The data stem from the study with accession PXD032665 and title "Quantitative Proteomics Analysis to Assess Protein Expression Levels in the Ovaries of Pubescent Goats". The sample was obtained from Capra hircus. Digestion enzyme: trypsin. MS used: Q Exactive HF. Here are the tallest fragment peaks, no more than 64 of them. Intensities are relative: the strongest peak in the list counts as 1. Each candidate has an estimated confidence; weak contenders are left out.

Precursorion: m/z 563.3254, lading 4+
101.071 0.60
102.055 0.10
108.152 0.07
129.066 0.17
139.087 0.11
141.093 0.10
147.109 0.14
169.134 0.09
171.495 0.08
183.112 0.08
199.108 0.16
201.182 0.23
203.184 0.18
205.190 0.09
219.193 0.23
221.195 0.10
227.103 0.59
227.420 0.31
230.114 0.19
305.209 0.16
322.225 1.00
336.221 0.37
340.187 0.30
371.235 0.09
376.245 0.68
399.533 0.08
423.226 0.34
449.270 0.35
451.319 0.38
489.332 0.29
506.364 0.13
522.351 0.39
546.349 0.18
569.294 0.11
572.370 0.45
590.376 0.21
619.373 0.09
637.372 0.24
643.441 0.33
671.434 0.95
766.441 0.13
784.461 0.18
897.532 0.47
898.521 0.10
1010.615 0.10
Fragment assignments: 451.319: y1 +K(+304.21) | 522.351: y2 +A | 637.372: y3 +D | 784.461: y4 +F | 376.245: b1 +(+304.21)-A | 489.332: b2 +L | 572.370: b3 +T(-18.01) | 671.434: b4 +V | 897.532: b6 +PE | 1010.615: b7 +L | 619.373: y3-H2O | 766.441: y4-H2O | 643.441: a4 | 340.187: int PEL | 569.294: int PELTQ | 101.071: immonium Q | 102.055: immonium E | 305.209: tag ion
Sequence: (+304.21)-ALT(-18.01)VPELTQQVFDAK(+304.21)
How sure: good
Next best: none
Modified residues: an iTRAQ 8-plex tag on the N-terminus, dehydration on T3 and an iTRAQ 8-plex tag on K15 | Monoisotopic mass: 2249.2881 Da | Precursor mass error: -6.9 ppm | Intensity explained: 51% | Protein match: Tubulin beta chain (TUBB, A0A452G3S8) | Location: 283-297 | Protein's organism: Capra hircus | Observed mass: 2249.272 Da | Residues whose order the peaks leave open: P5-E6, T8-V11